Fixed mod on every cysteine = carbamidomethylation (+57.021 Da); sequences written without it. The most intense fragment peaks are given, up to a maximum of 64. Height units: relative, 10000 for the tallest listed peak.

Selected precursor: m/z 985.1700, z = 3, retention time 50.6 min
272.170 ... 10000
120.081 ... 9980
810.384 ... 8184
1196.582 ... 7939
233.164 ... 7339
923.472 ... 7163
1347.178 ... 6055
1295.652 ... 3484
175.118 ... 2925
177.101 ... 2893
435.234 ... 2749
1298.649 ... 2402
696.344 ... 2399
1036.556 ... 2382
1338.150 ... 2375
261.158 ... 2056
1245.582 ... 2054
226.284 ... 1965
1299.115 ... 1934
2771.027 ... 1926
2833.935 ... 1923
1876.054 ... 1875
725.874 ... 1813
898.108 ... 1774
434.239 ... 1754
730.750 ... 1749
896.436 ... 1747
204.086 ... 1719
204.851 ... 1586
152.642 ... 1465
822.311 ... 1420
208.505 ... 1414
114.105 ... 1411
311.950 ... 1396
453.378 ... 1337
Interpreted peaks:
mz,ion
272.170,y2
120.081,imm(F)
810.384,y6
1196.582,y9
233.164,a2
923.472,y7
1295.652,y10
175.118,y1
435.234,y3
696.344,y5
1036.556,y8
1338.150,y24-NH3²⁺
261.158,b2
Best hit: IFPPSDEQLKSGTASVVCLLNNFYPR via the M+1 peak [very likely]
PTMs: only the fixed ones
Chemical formula: C133H206N34O40S
Explained intensity: 61%
Precursor neutral mass: 2952.488 Da (M+1 peak)

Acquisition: The sample comes from Homo sapiens. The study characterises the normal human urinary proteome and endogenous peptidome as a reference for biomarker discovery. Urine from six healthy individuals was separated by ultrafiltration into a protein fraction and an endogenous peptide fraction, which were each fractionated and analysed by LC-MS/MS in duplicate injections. Conditions of this sample: material: urine; clinical group: healthy; extract: protein fraction (ultrafiltration retentate, digested); fraction: fraction 6; method: LC-MS/MS, Q Exactive. Precursors were fragmented using HCD.